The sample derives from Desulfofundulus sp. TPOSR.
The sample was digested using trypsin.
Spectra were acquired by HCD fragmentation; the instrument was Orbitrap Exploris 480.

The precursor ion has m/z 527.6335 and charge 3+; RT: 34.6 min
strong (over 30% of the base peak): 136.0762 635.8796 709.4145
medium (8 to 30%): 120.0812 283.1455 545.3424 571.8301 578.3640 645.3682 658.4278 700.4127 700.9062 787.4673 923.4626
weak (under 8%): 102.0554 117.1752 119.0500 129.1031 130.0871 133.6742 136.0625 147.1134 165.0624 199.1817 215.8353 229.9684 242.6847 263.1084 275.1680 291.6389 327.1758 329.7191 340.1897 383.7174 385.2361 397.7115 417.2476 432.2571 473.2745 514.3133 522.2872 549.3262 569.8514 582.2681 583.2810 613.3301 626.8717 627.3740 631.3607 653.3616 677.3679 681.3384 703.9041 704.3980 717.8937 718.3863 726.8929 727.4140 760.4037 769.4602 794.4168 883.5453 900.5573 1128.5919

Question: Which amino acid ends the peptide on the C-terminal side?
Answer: Lysine, symbol K.

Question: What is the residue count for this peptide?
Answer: Its length is 12 residues.

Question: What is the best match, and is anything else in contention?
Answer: YFDRVLELLREK [confident, 99%]

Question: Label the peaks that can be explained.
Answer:
- y1, 147.1134
- y3, 432.2571
- y4, 545.3424
- y5, 658.4278
- y5++, 329.7191
- y6, 787.4673
- y7, 900.5573
- y9++, 578.3640
- y10++, 635.8796
- y11++, 709.4145
- b4, 582.2681
- b4++, 291.6389
- b5, 681.3384
- b6, 794.4168
- b6++, 397.7115
- b7, 923.4626
- b10++, 653.3616
- b11++, 717.8937
- y1-H2O, 129.1031
- y1-NH3, 130.0871
- y6-H2O, 769.4602
- y6-H2O++, 385.2361
- y9-NH3++, 569.8514
- y10-H2O++, 626.8717
- y10-NH3++, 627.3740
- y11-H2O++, 700.4127
- y11-NH3++, 700.9062
- a2, 283.1455
- immonium E, 102.0554
- immonium F, 120.0812
- immonium Y, 136.0762

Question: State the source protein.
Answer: Precorrin-2 C20-methyltransferase (SAMN02745219_00953, A0A1M6DKB7, Desulfofundulus thermosubterraneus), residues 181 to 192.

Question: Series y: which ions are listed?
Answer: y1, y3, y4, y5, y6, y7, y9, y10 and y11.

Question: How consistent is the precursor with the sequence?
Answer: The m/z calculates to 527.6314, so the error is +4.1 ppm.

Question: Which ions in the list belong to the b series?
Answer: b4, b5, b6, b7, b10 and b11.